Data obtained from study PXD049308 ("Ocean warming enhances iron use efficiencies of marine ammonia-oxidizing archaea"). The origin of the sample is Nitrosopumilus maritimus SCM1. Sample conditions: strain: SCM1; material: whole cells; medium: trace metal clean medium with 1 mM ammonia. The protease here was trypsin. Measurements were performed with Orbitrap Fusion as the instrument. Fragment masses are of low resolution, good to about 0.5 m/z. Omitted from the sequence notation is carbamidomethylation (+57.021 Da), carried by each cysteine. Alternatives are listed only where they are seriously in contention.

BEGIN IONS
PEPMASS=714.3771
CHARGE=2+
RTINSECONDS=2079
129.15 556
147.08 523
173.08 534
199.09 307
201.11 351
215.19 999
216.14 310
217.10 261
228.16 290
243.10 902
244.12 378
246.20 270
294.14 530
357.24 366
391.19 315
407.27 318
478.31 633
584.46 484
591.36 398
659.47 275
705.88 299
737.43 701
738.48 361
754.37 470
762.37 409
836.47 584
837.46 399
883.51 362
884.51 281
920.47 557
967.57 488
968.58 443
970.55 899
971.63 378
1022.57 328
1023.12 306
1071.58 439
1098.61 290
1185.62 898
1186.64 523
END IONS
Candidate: IENTSEYIAIFK
Confidence: 99%
Precursor error: +3.7 ppm; Explained intensity: 50%; Backbone bonds with an ion: 10 of 11; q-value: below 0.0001; From protein: CutA1 divalent ion tolerance protein (Nmar_0108, A9A147); Precursor neutral mass: 1426.740 Da; Residues whose order the peaks leave open: I1-E2
Annotation: y1-H2O (129.15), y1 (147.08), a2 (215.19), b2 (243.10), y2 (294.14), b3 (357.24), y3 (407.27), y4 (478.31), y5 (591.36), y6 (754.37), y7 (883.51), y8 (970.55), y8 iso1 (971.63), y9 (1071.58), y10 (1185.62), y10 iso1 (1186.64)